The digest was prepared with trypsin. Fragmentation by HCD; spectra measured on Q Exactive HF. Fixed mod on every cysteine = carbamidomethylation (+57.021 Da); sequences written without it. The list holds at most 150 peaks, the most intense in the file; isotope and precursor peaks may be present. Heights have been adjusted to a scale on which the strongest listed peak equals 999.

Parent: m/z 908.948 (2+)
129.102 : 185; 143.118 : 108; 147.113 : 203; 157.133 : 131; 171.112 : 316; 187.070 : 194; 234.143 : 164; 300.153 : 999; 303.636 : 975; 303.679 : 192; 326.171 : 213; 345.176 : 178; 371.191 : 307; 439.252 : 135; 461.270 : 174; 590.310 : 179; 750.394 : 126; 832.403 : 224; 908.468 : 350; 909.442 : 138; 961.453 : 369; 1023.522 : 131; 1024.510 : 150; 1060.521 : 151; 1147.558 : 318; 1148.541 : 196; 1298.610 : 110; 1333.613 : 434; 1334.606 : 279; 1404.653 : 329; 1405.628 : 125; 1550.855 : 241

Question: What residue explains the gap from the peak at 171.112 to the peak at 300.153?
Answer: The distance between the peaks is 129.041, which fits the residue mass of glutamate (E), 129.043.

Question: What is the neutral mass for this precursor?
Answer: A neutral mass of 1815.881 Da follows from (m/z − 1.00728) × 2.

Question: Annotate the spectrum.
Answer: y1 +K 147.113 | y2 +S 234.143 | y4 +VQ 461.270 | y5 +E 590.310 | y7 +NQ 832.403 | y8 +E 961.453 | y9 +V 1060.521 | y10 +S 1147.558 | y12 +GE 1333.613 | y13 +A 1404.653 | b2 +LG 171.112 | b3 +E 300.153 | y1-H2O 129.102 | y3-NH3 345.176 | a2 143.118 | int(GE) 187.070 | int(GELA) 371.191 | y12 isotope 1334.606

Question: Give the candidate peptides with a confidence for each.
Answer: LGELAGESVENQEVQSK (almost certain)

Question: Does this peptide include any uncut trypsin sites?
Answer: None.